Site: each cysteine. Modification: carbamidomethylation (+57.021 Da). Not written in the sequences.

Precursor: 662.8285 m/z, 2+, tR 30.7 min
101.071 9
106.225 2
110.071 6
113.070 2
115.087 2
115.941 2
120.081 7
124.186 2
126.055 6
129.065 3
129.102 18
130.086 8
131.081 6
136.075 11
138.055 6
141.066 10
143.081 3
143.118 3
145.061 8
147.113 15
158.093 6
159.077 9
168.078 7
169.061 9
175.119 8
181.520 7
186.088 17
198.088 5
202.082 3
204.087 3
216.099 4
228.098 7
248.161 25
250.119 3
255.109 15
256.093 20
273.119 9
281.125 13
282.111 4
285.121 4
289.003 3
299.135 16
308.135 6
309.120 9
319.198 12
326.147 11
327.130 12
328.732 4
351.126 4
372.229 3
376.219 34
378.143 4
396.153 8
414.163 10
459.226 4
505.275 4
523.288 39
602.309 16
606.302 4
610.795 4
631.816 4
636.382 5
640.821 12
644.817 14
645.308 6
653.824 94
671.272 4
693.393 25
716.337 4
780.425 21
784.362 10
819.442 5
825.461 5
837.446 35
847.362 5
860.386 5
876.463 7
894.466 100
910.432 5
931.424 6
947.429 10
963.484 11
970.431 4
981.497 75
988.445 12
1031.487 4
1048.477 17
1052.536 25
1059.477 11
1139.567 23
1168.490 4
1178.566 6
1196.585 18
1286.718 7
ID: QGSASGGSGLFGATK
Conf.: 99%
Mass error: +0.4 ppm | Share of listed intensity explained: 73% | Bond coverage: 13 of 14 | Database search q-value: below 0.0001 | Protein match: Uncharacterized protein (TGME49_203780, S8GE26) | Position in protein: 733-747 | Measured neutral mass: 1323.642 Da | Residues whose order the peaks leave open: G9-L10
Interpreted peaks: 101.07 [a1+], 120.08 [imm F], 129.07 [int(GA)], 129.10 [y1-H2O+], 130.09 [y1-NH3+], 131.08 [int(SA-CO)], 141.07 [int(SA-H2O)], 145.06 [int(GS)], 147.11 [y1+], 158.09 [a2+], 159.08 [int(SA)], 168.08 [b2-H2O+], 169.06 [b2-NH3+], 186.09 [b2+], 198.09 [int(GSA-H2O)], 202.08 [int(SGG)], 216.10 [int(GSA)], 248.16 [y2+], 255.11 [b3-H2O+], 256.09 [b3-NH3+], 273.12 [b3+], 319.20 [y3+], 326.15 [b4-H2O+], 327.13 [b4-NH3+], 376.22 [y4+], 414.16 [b5-NH3+], 505.28 [y5-H2O+], 523.29 [y5+], 653.82 [precursor-H2O++], 671.27 [b9-H2O+], 693.39 [y7+], 780.43 [y8+], 784.36 [b10-H2O+], 819.44 [y9-H2O+], 837.45 [y9+], 876.46 [y10-H2O+], 894.47 [y10+], 931.42 [b11-H2O+], 963.48 [y11-H2O+], 981.50 [y11+], 988.45 [b12-H2O+], 1052.54 [y12+], 1059.48 [b13-H2O+], 1139.57 [y13+], 1196.59 [y14+]

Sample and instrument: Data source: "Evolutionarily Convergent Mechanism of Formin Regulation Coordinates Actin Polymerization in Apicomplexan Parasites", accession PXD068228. Sample source (organism): Toxoplasma gondii ME49. Sample details: strain: ME49; extract: in-gel tryptic digest. The protease used was trypsin. Instrument of acquisition: Orbitrap Eclipse.